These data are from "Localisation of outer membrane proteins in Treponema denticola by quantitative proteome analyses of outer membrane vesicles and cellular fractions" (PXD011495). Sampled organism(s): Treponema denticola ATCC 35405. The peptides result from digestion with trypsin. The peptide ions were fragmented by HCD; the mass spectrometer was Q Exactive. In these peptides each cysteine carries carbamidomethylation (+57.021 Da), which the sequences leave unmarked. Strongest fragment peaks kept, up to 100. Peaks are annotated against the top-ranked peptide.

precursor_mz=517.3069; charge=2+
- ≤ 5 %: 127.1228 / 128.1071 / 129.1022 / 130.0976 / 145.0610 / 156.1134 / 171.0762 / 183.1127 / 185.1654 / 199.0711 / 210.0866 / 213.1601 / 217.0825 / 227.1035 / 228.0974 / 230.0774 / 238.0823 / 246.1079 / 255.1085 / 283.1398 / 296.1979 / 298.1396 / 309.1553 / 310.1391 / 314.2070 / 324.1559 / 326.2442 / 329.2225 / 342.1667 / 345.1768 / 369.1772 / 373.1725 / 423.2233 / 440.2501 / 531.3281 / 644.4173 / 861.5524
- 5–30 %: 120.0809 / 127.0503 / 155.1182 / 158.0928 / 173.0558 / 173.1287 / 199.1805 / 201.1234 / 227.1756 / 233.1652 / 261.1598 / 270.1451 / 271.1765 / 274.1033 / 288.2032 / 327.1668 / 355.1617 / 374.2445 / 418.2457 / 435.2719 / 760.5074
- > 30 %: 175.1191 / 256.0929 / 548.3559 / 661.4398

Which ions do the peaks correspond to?
175.1191 = y(1) +R | 288.2032 = y(2) +L | 435.2719 = y(3) +F | 548.3559 = y(4) +L | 661.4398 = y(5) +L | 760.5074 = y(6) +V | 861.5524 = y(7) +T | 173.0558 = b(2) +GD | 274.1033 = b(3) +T | 373.1725 = b(4) +V | 158.0928 = y(1)-NH3 | 271.1765 = y(2)-NH3 | 418.2457 = y(3)-NH3 | 531.3281 = y(4)-NH3 | 644.4173 = y(5)-NH3 | 256.0929 = b(3)-H2O | 355.1617 = b(4)-H2O | 145.0610 = a(2) | 246.1079 = a(3) | 345.1768 = a(4) | 173.1287 = TV-CO internal | 183.1127 = TV-H2O internal | 185.1654 = VL-CO internal | 199.0711 = DT-H2O internal | 199.1805 = LL-CO internal | 201.1234 = TV internal | 213.1601 = VL internal | 217.0825 = DT internal | 227.1756 = LL internal | 233.1652 = LF-CO internal | 261.1598 = LF internal | 296.1979 = TVL-H2O internal | 314.2070 = TVL internal | 326.2442 = VLL internal | 374.2445 = LLF internal | 120.0809 = imm(F)

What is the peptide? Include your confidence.
1. GDTVLLFLR (very strong)

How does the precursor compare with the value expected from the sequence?
The expected m/z is 517.3057, making the error +2.4 ppm.

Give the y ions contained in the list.
y1, y2, y3, y4, y5, y6 and y7.